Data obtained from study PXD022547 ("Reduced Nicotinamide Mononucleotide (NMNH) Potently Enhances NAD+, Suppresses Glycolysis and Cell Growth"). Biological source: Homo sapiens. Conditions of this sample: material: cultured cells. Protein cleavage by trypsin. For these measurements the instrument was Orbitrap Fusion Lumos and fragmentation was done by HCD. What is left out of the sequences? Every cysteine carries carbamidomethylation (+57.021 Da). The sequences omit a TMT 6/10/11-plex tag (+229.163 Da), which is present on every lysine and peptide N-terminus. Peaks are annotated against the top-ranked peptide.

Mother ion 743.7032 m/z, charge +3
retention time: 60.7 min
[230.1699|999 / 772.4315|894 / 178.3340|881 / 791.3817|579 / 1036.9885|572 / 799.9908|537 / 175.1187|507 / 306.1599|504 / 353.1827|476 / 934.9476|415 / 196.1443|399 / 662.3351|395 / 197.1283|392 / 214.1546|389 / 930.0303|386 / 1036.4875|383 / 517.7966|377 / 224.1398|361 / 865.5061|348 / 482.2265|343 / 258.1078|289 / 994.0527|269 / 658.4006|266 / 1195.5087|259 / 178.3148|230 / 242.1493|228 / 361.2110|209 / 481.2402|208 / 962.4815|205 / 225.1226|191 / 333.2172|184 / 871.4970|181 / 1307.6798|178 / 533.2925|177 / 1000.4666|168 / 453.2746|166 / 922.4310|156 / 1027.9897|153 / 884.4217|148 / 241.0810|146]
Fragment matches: 175.1187: y1 | 230.1699: cleaved tag | 306.1599: y2 | 333.2172: a1 | 361.2110: b1 | 453.2746: y5²⁺ | 517.7966: y6²⁺ | 533.2925: b3 | 662.3351: b4 | 791.3817: b5 | 884.4217: y13²⁺ | 922.4310: b6 | 934.9476: y14²⁺ | 962.4815: b13²⁺ | 1027.9897: b14²⁺ | 1195.5087: b9 | 1307.6798: y9
Sequence: MTAEEMASDELKEMR (confidence 0.99)
Chemical formula: C86[13C]8H159N21[15N]2O32S3 | Calculated mass: 2228.0893 Da | Precursor error: -0.7 ppm | Intensity explained: 40% | Bond coverage: 10 of 14 | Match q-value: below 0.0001 | From protein: Transcription elongation factor A protein 1 (TCEA1, P23193) | Organism: Homo sapiens | Neutral mass: 2228.088 Da | Stretches of unproven order: A7-D9, L11-E13